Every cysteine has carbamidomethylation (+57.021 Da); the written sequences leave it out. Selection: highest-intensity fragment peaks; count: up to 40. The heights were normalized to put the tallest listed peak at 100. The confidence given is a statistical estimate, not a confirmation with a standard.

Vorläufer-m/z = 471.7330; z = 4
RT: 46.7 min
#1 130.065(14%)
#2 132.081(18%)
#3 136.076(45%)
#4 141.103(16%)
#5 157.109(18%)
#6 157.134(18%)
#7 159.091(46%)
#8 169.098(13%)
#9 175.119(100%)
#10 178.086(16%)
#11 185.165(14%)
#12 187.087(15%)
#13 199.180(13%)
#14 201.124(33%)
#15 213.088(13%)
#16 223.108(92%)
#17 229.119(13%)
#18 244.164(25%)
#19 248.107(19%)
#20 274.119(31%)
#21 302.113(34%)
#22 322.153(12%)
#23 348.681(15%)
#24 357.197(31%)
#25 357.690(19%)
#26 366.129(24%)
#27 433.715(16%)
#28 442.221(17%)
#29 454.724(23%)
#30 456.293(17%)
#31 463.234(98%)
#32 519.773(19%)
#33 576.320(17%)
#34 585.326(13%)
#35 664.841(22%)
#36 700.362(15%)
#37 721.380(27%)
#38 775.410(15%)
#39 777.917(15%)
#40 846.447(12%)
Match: SYDWYLLPDEDRRR
Probability correct: 0.90
Competing matches: none in contention
Modified residues: none
Theoretical neutral mass: 1882.8962 Da
Precursor error: +3.5 ppm
Matched intensity: 60%
Bond coverage: 4 of 13
Protein match: Coproheme decarboxylase (chdC, A0ABY6IDR7)
Residues: 144-157
Precursor neutral mass: 1882.903 Da
Ion assignments:
#1 130.065(14%) = unassigned
#2 132.081(18%) = unassigned
#3 136.076(45%) = imm(Y)
#4 141.103(16%) = unassigned
#5 157.109(18%) = y_1-H2O
#6 157.134(18%) = unassigned
#7 159.091(46%) = imm(W)
#8 169.098(13%) = unassigned
#9 175.119(100%) = y_1
#10 178.086(16%) = unassigned
#11 185.165(14%) = unassigned
#12 187.087(15%) = unassigned
#13 199.180(13%) = unassigned
#14 201.124(33%) = unassigned
#15 213.088(13%) = int PD
#16 223.108(92%) = a_2
#17 229.119(13%) = unassigned
#18 244.164(25%) = y_3(2+)
#19 248.107(19%) = unassigned
#20 274.119(31%) = int DW-CO
#21 302.113(34%) = int DW
#22 322.153(12%) = unassigned
#23 348.681(15%) = unassigned
#24 357.197(31%) = y_5-H2O(2+)
#25 357.690(19%) = y_5-NH3(2+)
#26 366.129(24%) = b_3
#27 433.715(16%) = unassigned
#28 442.221(17%) = unassigned
#29 454.724(23%) = unassigned
#30 456.293(17%) = unassigned
#31 463.234(98%) = y_7-H2O(2+)
#32 519.773(19%) = y_8-H2O(2+)
#33 576.320(17%) = y_9-H2O(2+)
#34 585.326(13%) = y_9(2+)
#35 664.841(22%) = unassigned
#36 700.362(15%) = unassigned
#37 721.380(27%) = unassigned
#38 775.410(15%) = unassigned
#39 777.917(15%) = unassigned
#40 846.447(12%) = unassigned

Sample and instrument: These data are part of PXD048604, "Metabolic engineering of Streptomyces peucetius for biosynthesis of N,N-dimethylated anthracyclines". Sample species: Streptomyces peucetius subsp. caesius. The proteins had been digested by trypsin. Instrument = Q Exactive HF; fragmentation = HCD.